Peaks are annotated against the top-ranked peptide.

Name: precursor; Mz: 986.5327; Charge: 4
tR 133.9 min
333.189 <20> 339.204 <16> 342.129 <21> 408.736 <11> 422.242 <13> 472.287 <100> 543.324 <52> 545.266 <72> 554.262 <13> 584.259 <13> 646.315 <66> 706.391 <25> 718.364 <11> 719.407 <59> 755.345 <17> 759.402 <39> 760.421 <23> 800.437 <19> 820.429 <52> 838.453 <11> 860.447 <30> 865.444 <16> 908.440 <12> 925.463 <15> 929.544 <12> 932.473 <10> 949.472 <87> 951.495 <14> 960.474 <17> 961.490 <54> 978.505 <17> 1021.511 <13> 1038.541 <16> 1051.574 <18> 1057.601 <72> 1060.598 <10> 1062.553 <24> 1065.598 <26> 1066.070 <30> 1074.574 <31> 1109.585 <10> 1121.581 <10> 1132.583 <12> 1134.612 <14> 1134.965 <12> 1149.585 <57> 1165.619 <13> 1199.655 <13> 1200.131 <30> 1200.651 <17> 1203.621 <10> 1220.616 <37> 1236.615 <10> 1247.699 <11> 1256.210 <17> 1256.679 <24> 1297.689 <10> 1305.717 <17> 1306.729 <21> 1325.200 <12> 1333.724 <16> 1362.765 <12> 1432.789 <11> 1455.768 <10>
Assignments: 472.287 = y4; 543.324 = y5; 706.391 = y6; 820.429 = y7; 949.472 = y8; 1062.553 = y9; 1149.585 = y10; 1220.616 = y11; 1333.724 = y12; 1432.789 = y13; 719.407 = b8; 929.544 = b10; 1057.601 = b11; 1199.655 = b23^2; 1305.717 = b25^2; 339.204 = internal PLQ; 342.129 = internal PED; 422.242 = internal PPAGV; 584.259 = internal PEDLE
ID: TPVPPAGVPLQPEDLEFTKLPNGLVIASLENYAPLSR, probability 0.90
Formula: C181H288N44O54; Cleavages seen: 14 of 36; Organism: Cricetulus griseus; Order taken from the database: T1-V8, P9-L10, P12-G23, P34-R37

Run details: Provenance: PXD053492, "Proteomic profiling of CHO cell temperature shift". Source organism: Cricetulus griseus. Protease: trypsin. Peptides were fragmented with HCD and the spectra were recorded on Orbitrap Eclipse.